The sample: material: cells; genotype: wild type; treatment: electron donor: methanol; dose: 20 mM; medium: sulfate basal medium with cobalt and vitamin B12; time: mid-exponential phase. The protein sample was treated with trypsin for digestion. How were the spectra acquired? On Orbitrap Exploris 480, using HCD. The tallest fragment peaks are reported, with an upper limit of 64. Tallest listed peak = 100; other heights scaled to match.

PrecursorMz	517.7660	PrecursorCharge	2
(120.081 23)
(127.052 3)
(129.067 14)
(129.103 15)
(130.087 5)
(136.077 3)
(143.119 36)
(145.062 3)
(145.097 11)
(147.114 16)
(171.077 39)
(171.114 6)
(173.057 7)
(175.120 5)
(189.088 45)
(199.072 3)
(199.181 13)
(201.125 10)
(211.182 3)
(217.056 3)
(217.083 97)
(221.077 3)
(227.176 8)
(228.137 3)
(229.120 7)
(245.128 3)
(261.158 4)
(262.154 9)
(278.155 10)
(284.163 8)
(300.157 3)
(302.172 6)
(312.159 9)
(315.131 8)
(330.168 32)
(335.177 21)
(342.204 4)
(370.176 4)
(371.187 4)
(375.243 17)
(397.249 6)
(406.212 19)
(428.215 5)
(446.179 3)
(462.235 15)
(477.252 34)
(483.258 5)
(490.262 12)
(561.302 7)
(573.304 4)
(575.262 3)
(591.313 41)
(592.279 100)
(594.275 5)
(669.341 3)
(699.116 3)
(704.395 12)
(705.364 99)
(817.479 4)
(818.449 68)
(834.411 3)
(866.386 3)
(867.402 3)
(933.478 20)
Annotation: 129.067 AG internal, 129.103 y1-H2O, 130.087 y1-NH3, 147.114 y1, 189.088 a2, 199.072 b2-H2O, 199.181 LL-CO internal, 201.125 DL-CO internal, 217.083 b2, 227.176 LL internal, 229.120 DL internal, 278.155 y2, 300.157 LDA internal, 302.172 a3, 312.159 b3-H2O, 315.131 DAAG internal, 330.168 b3, 335.177 y3, 342.204 DLL internal, 406.212 y4, 477.252 y5, 592.279 y6, 705.364 y7, 818.449 y8, 933.478 y9
Best match: TDLLDAAGMK, probability 0.99
PTMs: none; Monoisotopic mass: 1033.5114 Da; Bond coverage: 9 of 9; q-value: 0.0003; Protein match: L-threonine dehydrogenase (C3Y92_00550, A0A4P6HFU0); Cleavage: one end was not made by the enzyme; Order taken from the database: none